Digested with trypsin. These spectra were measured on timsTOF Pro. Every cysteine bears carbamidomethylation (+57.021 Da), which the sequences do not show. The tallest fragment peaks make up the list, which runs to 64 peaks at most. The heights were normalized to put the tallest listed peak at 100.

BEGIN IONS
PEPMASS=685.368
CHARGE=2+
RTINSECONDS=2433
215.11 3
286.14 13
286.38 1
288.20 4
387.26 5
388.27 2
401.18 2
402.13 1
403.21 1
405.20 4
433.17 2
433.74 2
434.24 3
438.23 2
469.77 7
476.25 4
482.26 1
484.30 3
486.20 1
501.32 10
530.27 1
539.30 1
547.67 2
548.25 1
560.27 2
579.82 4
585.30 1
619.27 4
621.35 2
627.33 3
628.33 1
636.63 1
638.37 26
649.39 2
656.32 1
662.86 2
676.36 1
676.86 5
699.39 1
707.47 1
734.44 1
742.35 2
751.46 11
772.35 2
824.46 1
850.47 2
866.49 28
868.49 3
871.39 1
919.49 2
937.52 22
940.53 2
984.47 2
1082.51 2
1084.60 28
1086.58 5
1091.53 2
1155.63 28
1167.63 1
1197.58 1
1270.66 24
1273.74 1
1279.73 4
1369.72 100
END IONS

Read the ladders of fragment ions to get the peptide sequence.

The precursor has m/z 685.368 and charge 2+, which gives a neutral mass of 1368.721 Da.

y ladder, read from the C-terminal end, beginning with water plus a proton (19.018):
y2 288.20: +269.18 = a mass that would fit L/I + R
y4 501.32: +213.12 = a mass that would fit G + R, or N + V
y5 638.37: +137.05 = H
y6 751.46: +113.09 = L/I
y7 866.49: +115.03 = D
y8 937.52: +71.03 = A
y9 1084.60: +147.08 = F
y10 1155.63: +71.03 = A
y11 1270.66: +115.03 = D
MH+ exceeds the last y ion by 99.07, corresponding to V

b ladder from the N-terminus, baseline proton = 1.007:
b2 215.11: +214.10 = a mass that would fit D + V
b3 286.14: +71.03 = A
b ion 619.27: +333.13 = a mass that would fit F + W, or M(+15.99) + W
b ion 1082.51: +463.24 = an unread stretch
From the final b ion to the full peptide (MH+, water subtracted): 269.21 = an unread stretch

From these steps alone: VDAFADLH[gap 213.12][gap 269.18]. Read L as L or I.

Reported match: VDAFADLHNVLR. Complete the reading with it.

NV weighs 213.111, for the gap of 213.12.
LR weighs 269.185, for the gap of 269.18.
Its calculated mass is 1368.715 Da, and the precursor gives 1368.721.

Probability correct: 99%
Matched peaks: {"215.11": "b(2)", "286.14": "b(3)", "288.20": "y(2)", "433.74": "y(7)²⁺", "501.32": "y(4)", "619.27": "b(6)", "621.35": "y(5)-NH3", "638.37": "y(5)", "676.36": "precursor-H2O²⁺", "676.86": "precursor-NH3²⁺", "734.44": "y(6)-NH3", "751.46": "y(6)", "866.49": "y(7)", "919.49": "y(8)-H2O", "937.52": "y(8)", "1082.51": "b(10)", "1084.60": "y(9)", "1155.63": "y(10)", "1270.66": "y(11)", "1369.72": "precursor"}